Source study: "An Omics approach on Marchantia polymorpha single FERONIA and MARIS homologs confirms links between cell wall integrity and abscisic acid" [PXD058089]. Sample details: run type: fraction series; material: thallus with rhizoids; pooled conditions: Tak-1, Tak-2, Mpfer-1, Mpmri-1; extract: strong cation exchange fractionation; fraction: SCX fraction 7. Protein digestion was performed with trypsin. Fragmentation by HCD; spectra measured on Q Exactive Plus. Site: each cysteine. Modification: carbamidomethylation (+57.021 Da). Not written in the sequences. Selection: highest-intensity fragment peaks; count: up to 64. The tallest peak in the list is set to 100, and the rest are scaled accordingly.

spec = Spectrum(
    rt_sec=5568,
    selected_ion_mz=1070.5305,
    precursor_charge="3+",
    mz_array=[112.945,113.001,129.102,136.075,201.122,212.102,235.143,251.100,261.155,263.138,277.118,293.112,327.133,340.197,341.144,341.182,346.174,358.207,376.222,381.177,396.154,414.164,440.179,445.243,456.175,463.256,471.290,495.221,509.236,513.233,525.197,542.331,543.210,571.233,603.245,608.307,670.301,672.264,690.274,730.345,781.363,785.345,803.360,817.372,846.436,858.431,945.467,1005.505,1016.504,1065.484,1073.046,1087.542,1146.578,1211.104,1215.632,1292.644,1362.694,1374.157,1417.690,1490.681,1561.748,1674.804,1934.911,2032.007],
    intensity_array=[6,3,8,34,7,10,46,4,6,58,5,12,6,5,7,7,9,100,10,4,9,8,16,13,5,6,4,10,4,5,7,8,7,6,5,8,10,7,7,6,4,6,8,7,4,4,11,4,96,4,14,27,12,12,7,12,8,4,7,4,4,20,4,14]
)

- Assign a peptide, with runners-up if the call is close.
  YVISYYEFIPAGDTEVFKPMTTDAIPNK
Certainty: almost certain, 99%
Close rivals: none

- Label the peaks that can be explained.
  261.16: y2, 358.21: y3, 471.29: y4, 542.33: y5, 1087.54: y10, 1215.63: y11, 1362.69: y12, 846.44: y15^2, 2032.01: y19, 1016.50: y19^2, 1073.05: y20^2, 1146.58: y21^2, 1211.10: y22^2, 1292.64: y23^2, 1374.16: y24^2, 1417.69: y25^2, 263.14: b2, 376.22: b3, 463.26: b4, 1065.48: b8, 129.10: y1-H2O, 340.20: y3-H2O, 341.18: y3-NH3, 445.24: b4-H2O, 608.31: b5-H2O, 235.14: a2, 201.12: int(IS), 212.10: int(PN), 251.10: int(SY), 277.12: int(EF), 293.11: int(YE), 327.13: int(YY), 341.14: int(PAGD), 396.15: int(SYY-H2O), 414.16: int(SYY), 440.18: int(YEF), 456.18: int(YYE), 543.21: int(SYYE), 571.23: int(PAGDTE), 603.25: int(YYEF), 136.08: Imm-Y

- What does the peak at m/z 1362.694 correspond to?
  You are looking at y12 at m/z 1362.694, which corresponds to the last 12 residues (FKPMTTDAIPNK), charge 1+.

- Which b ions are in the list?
  b2, b3, b4 and b8.

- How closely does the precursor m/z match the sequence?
  The calculated m/z comes out at 1070.5299, for an error of +0.6 ppm.

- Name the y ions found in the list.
  y2, y3, y4, y5, y10, y11, y12, y15, y19, y20, y21, y22, y23, y24 and y25.